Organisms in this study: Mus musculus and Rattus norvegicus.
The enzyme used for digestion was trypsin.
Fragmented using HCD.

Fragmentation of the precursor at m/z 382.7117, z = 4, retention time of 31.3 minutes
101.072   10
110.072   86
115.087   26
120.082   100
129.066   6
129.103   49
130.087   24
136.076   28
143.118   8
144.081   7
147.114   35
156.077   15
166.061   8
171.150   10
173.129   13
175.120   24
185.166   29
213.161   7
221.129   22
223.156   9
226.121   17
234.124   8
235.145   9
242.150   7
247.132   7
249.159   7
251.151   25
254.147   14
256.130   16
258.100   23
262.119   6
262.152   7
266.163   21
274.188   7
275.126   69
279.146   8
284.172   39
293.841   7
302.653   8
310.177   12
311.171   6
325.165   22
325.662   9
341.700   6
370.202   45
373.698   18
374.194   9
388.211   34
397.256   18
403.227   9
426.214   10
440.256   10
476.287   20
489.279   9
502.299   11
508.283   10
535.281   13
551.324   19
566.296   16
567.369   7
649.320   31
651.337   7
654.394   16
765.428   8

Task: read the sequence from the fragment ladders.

The precursor at m/z 382.7117 with charge 4+ has a neutral mass of 1526.818 Da.

Start at 19.018 (water plus a proton) and follow the y series from the C-terminus:
y1 147.114: +128.096 = K
y2 284.172: +137.058 = H
y3 397.256: +113.084 = L/I
y5 567.369: +170.113 = a gap (could be A + V, or G + L/I, in either order)
y6 654.394: +87.025 = S
Interval from the last y ion to the full peptide (MH+): 873.43 = a gap of unknown composition

In the b series, reading runs from the N-terminus and begins at a proton (1.007):
b2 275.126: +274.119 = a gap consistent with H + H
b3 388.211: +113.085 = L/I
b4 535.281: +147.070 = F
b5 649.320: +114.039 = N

Across the two ladders, b 649.320 to the complement of y 654.394: 225.12 = a gap (could be P + Q, in either order)

The steps fix <gap 274.119>LFN<gap 225.12>S<gap 170.113>LHK, where a mass stands for residues that they leave open. Read L as L or I.

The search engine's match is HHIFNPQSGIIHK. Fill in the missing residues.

274.119: HH, 274.118 by calculation
225.12: PQ, 225.111 by calculation
170.113: GI, 170.106 by calculation
Calculated mass 1526.811 Da; observed 1526.818 Da.

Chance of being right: 0.99
Annotation:
imm. Q 101.072
imm. H 110.072
imm. F 120.082
y_1-H2O 129.103
y_1-NH3 130.087
y_1 147.114
int(HI-CO) 223.156
int(PQ) 226.121
int(FN-CO) 234.124
a_2 247.132
int(HI) 251.151
int(FN) 262.119
y_2-H2O 266.163
b_2 275.126
y_2 284.172
y_8(3+) 293.841
b_5(2+) 325.165
b_3-H2O 370.202
b_6(2+) 373.698
b_3 388.211
y_3 397.256
y_8(2+) 440.256
b_4 535.281
b_10(2+) 566.296
y_5 567.369
b_5 649.320
y_6 654.394
y_7-NH3 765.428